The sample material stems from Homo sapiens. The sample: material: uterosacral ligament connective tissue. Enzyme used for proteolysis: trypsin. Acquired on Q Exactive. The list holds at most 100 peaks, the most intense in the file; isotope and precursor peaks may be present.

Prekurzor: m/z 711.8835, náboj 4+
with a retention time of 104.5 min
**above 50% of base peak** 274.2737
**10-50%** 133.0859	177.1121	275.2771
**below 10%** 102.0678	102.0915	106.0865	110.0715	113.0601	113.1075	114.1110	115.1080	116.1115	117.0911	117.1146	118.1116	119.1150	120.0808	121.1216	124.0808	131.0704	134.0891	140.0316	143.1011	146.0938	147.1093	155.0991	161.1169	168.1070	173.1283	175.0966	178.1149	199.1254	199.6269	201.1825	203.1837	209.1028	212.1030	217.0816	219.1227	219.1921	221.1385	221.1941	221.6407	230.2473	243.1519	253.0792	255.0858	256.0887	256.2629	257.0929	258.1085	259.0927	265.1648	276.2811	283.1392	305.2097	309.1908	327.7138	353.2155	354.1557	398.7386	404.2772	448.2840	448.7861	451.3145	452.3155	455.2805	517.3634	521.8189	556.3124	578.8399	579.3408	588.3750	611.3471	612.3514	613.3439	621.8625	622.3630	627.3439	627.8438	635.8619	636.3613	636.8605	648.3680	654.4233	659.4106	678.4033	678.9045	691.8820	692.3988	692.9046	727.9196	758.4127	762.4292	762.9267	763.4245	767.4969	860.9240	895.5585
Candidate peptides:
#1 [+304.2054]-VIHLQFNNIASITDDTFC[+57.0215]K[+304.2054], probability 0.90
Mods: an iTRAQ 8-plex tag on the N-terminus, carbamidomethylation on C18 and an iTRAQ 8-plex tag on K19
Formula: C113[13C]14H202N32[15N]2O37S
Calculated mass: 2843.5101 Da
Precursor error: -1.8 ppm
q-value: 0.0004
Taxon: Homo sapiens
Stretches of unproven order: S11-T16
Assigned peaks: 451.3145 is y1, 611.3471 is y2, 758.4127 is y3, 404.2772 is b1, 517.3634 is b2, 654.4233 is b3, 327.7138 is b3(2+), 767.4969 is b4, 895.5585 is b5, 448.2840 is b5(2+), 521.8189 is b6(2+), 578.8399 is b7(2+), 635.8619 is b8(2+), 692.3988 is b9(2+), 727.9196 is b10(2+), 627.3439 is b8-17(2+), 762.4292 is b11-18(2+), 110.0715 is Imm-H, 305.2097 is intact tag, 113.1075 is tag reporter, 114.1110 is tag reporter, 115.1080 is tag reporter, 116.1115 is tag reporter, 117.1146 is tag reporter, 118.1116 is tag reporter, 119.1150 is tag reporter, 121.1216 is tag reporter, 448.7861 is b5(2+) 13C, 452.3155 is y1 13C, 579.3408 is b7(2+) 13C, 612.3514 is y2 13C, 627.8438 is b8-17(2+) 13C, 636.3613 is b8(2+) 13C, 636.8605 is b8(2+) 13C2, 692.9046 is b9(2+) 13C, 762.9267 is b11-18(2+) 13C, 763.4245 is b11-18(2+) 13C2